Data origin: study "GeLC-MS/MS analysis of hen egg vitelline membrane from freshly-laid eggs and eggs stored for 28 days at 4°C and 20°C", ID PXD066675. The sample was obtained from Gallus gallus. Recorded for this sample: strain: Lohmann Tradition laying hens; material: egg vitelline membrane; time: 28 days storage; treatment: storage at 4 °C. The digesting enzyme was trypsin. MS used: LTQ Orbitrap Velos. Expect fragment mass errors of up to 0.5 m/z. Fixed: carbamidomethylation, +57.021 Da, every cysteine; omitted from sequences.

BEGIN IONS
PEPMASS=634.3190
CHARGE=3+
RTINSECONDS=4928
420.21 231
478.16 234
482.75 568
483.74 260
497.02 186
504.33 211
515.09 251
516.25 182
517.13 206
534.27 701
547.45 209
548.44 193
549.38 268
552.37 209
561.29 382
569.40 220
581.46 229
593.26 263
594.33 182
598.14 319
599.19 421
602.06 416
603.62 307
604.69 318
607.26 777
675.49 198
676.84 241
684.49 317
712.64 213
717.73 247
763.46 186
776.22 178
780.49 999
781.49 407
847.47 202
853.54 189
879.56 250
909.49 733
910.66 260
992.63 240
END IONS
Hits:
1. SKYVASNELEFVNSWK (prob. 0.90)
Modifications: none; Theoretical neutral mass: 1899.9367 Da; Bond coverage: 7 of 15; Measured neutral mass: 1899.935 Da; Order not fixed by the main ion series: S1-V4, S6-E8, F11-V12, S14-K16
Fragment ions: 420.21 y3; 478.16 b4; 497.02 b9²⁺; 534.27 y4; 549.38 b5; 552.37 b10-H2O²⁺; 561.29 b10²⁺; 675.49 b12-H2O²⁺; 676.84 y11²⁺; 684.49 b12²⁺; 712.64 y12²⁺; 763.46 y6-NH3; 780.49 y6; 781.49 y6+i; 879.56 b8; 909.49 y7; 910.66 y7+i; 992.63 b9